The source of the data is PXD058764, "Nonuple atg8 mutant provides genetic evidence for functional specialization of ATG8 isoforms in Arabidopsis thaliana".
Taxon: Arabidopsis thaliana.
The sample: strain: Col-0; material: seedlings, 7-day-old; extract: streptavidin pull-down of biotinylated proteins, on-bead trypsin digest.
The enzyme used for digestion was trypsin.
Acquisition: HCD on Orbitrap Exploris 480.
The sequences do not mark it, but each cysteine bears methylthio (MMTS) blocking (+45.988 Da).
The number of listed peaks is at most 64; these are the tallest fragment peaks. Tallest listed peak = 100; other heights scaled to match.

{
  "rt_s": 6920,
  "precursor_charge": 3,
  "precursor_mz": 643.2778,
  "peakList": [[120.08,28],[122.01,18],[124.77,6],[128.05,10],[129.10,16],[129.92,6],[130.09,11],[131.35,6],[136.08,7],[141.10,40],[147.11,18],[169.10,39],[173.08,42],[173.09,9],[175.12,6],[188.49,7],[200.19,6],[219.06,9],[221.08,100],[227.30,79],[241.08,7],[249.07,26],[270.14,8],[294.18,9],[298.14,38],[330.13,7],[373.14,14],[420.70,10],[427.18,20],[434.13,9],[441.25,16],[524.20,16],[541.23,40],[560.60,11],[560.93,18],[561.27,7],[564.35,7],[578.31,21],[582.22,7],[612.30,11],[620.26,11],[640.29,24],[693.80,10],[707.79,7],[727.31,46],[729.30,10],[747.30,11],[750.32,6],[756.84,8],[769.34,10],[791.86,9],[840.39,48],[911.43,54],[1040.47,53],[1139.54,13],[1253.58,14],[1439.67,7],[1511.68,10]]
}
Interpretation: VCPAEENVEAICHFFK, probability 0.99
Modified residues: only the fixed ones; Chemical formula: C84H126N20O24S4; Mass error: -1.1 ppm; Backbone bonds with an ion: 13 of 15; Precursor neutral mass: 1926.812 Da; Residues the ladder does not order: V1-C2
Assignments: imm. F (120.08), y1-H2O (129.10), y1-NH3 (130.09), int PA-CO (141.10), y1 (147.11), int PA (169.10), a2 (221.08), b2 (249.07), y2 (294.18), int PAE (298.14), int AEE (330.13), int EEN (373.14), y6²⁺ (420.70), int PAEE (427.18), int CHF (434.13), y3 (441.25), int PAEEN (541.23), y14³⁺ (560.60), y14³⁺ 13C (560.93), y9-H2O²⁺ (561.27), y4 (578.31), int PAEENV (640.29), y5 (727.31), y13²⁺ (791.86), y6 (840.39), y7 (911.43), y8 (1040.47), y9 (1139.54), y10 (1253.58), y12 (1511.68)